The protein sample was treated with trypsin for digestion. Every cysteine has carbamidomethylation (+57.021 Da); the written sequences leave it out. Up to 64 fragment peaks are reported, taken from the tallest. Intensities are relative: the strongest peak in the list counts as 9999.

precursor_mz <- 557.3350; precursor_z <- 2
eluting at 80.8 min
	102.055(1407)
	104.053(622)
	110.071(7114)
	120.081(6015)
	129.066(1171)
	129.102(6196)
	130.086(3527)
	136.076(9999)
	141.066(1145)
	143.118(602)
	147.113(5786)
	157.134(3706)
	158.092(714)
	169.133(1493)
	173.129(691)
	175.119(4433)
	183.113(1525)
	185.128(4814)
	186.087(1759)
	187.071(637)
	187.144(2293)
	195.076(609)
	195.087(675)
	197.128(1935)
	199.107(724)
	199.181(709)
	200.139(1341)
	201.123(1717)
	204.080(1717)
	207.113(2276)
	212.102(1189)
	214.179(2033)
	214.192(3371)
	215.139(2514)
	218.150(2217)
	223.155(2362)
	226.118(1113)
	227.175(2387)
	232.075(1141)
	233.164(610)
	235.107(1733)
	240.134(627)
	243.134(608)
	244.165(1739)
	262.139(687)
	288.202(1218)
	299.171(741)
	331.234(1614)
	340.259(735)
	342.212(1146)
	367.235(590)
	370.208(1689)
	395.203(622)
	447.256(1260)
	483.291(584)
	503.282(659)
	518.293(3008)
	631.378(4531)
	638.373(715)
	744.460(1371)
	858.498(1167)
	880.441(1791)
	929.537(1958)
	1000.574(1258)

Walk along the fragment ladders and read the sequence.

A neutral mass of 1112.655 Da follows from the precursor at m/z 557.3350 with charge 2+.

y series, read from the C-terminus, beginning at water plus a proton (19.018):
y1 147.113: +128.095 = K
y2 218.150: +71.037 = A
y4 447.256: +229.106 = a gap that fits Q + T (order open)
y5 518.293: +71.037 = A
y6 631.378: +113.085 = L/I
y7 744.460: +113.082 = L/I
y8 858.498: +114.038 = N
y9 929.537: +71.039 = A
y10 1000.574: +71.037 = A
Last y ion to whole peptide (MH+): 113.09 = L/I

The b series is read from the N-terminus and starts from a proton (1.007):
b2 185.128: +184.121 = a gap that fits A + L/I (order open)
b4 370.208: +185.080 = a gap that fits A + N, or G + Q (order open)
b5 483.291: +113.083 = L/I

Combined: LAANLLA[229.106]AK. These steps give only the mass of each gap. Any L could be I.

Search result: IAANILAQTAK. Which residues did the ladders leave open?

QT accounts for the 229.106 gap (calc. 229.106).
The peptide's calculated mass is 1112.655 Da.

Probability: 0.99
Fragment matches: 129.102 (y1-H2O+), 147.113 (y1+), 185.128 (b2+), 631.378 (y6+), 157.134 (a2+), 130.086 (y1-NH3+), 518.293 (y5+), 218.150 (y2+), 929.537 (y9+), 201.123 (y2-NH3+), 370.208 (b4+), 744.460 (y7+), 200.139 (y2-H2O+), 447.256 (y4+), 1000.574 (y10+), 858.498 (y8+), 342.212 (a4+), 299.171 (internal-ANI), 483.291 (b5+)